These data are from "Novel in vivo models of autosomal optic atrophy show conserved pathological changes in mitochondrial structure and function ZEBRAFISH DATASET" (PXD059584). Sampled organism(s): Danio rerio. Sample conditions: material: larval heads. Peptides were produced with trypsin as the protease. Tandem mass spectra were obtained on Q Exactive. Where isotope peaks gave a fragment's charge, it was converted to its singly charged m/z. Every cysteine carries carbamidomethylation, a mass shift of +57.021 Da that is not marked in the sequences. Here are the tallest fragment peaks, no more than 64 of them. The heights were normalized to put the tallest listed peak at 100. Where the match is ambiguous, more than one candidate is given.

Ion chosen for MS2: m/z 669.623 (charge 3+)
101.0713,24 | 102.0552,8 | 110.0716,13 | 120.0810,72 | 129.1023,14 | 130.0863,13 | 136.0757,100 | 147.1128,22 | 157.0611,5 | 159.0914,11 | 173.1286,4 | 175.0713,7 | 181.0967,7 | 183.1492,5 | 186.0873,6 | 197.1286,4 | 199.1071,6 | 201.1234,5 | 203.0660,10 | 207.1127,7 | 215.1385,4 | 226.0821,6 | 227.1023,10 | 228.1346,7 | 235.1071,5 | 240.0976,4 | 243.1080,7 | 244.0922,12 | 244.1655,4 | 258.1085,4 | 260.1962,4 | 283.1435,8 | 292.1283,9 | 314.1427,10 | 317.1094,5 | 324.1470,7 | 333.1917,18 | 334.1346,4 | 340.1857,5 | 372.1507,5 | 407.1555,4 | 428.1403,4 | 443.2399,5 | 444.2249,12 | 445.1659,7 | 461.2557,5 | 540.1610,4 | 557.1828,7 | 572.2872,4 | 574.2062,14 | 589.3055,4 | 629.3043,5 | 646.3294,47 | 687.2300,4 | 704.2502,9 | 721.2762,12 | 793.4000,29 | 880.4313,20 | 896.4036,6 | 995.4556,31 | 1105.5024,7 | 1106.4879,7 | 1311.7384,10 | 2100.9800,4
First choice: SDNQEFYQDSFGQQWK (99%)
PTMs: none
Elemental formula: C89H119N23O31
Calculated mass: 2005.8442 Da
Cleavages seen: 13 of 15
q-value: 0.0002
Source protein: Heterogeneous nuclear ribonucleoprotein Q (syncrip, Q6NUZ3)
Organism: Danio rerio
Explained peaks: 147.1128 (y1) | 333.1917 (y2) | 461.2557 (y3) | 589.3055 (y4) | 646.3294 (y5) | 793.4000 (y6) | 880.4313 (y7) | 995.4556 (y8) | 203.0660 (b2) | 317.1094 (b3) | 445.1659 (b4) | 574.2062 (b5) | 721.2762 (b6) | 129.1023 (y1-18) | 130.0863 (y1-17) | 443.2399 (y3-18) | 444.2249 (y3-17) | 572.2872 (y4-17) | 629.3043 (y5-17) | 1105.5024 (y9-18) | 1106.4879 (y9-17) | 428.1403 (b4-17) | 557.1828 (b5-17) | 704.2502 (b6-17) | 175.0713 (a2) | 186.0873 (internal-GQ) | 207.1127 (internal-SF-28) | 235.1071 (internal-SF) | 240.0976 (internal-QE-18) | 243.1080 (internal-NQ) | 244.0922 (internal-QD) | 258.1085 (internal-QE) | 292.1283 (internal-YQ) | 314.1427 (internal-GQQ) | 372.1507 (internal-NQE) | 407.1555 (internal-YQD) | 101.0713 (immonium Q) | 102.0552 (immonium E) | 120.0810 (immonium F) | 136.0757 (immonium Y) | 159.0914 (immonium W)